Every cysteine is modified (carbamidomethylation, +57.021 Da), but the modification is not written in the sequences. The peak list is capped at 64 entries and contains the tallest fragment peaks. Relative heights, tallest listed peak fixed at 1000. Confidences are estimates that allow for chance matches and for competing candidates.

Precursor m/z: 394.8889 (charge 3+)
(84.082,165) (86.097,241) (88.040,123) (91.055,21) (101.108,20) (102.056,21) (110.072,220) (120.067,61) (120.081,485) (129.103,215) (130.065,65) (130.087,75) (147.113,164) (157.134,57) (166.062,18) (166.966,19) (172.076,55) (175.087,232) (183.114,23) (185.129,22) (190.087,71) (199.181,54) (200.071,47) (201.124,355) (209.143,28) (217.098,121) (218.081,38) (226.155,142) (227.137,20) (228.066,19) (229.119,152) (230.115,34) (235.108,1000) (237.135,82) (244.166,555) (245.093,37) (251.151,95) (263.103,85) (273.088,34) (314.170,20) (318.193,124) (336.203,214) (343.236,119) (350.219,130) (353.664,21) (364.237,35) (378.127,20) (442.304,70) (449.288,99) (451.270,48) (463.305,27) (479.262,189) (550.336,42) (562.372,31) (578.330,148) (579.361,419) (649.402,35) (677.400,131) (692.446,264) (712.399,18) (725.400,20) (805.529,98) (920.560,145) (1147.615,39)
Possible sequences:
* DFDLLHVVPK: 99%
Error: +0.3 ppm
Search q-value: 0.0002
Observed mass: 1181.645 Da
Peak labels: 235.108 -> a2 | 244.166 -> y2 | 120.081 -> immonium F | 579.361 -> y5 | 201.124 -> int DL-28 | 692.446 -> y6 | 86.097 -> immonium L/I | 110.072 -> immonium H | 129.103 -> y1-18 | 336.203 -> int HVV | 479.262 -> int DLLH | 84.082 -> immonium K-17 | 147.113 -> y1 | 229.119 -> int DL | 920.560 -> y8 | 226.155 -> y2-18 | 350.219 -> int LHV | 88.040 -> a1 | 343.236 -> y3 | 449.288 -> int LHVV | 805.529 -> y7 | 251.151 -> int LH | 263.103 -> b2 | 237.135 -> int HV | 130.087 -> y1-17 | 442.304 -> y4 | 245.093 -> b2-18 | 364.237 -> int LLH | 463.305 -> int LLHV | 378.127 -> b3 | 227.137 -> y2-17 | 101.108 -> immonium K

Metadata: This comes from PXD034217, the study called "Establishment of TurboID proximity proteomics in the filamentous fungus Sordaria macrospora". The sample derives from Sordaria macrospora. Experimental condition: material: mycelium; medium: Sordaria Westergaard's medium with 50 nM biotin and 40 mg/L arginine; time: 4 days growth; treatment: biotin boost 10 µM, 30 min; extract: biotin affinity purification (Strep-Tactin). The protease here was trypsin. Acquisition was done on Q Exactive HF. Processing: isotope clusters collapsed and converted to charge 1; other peaks left as measured.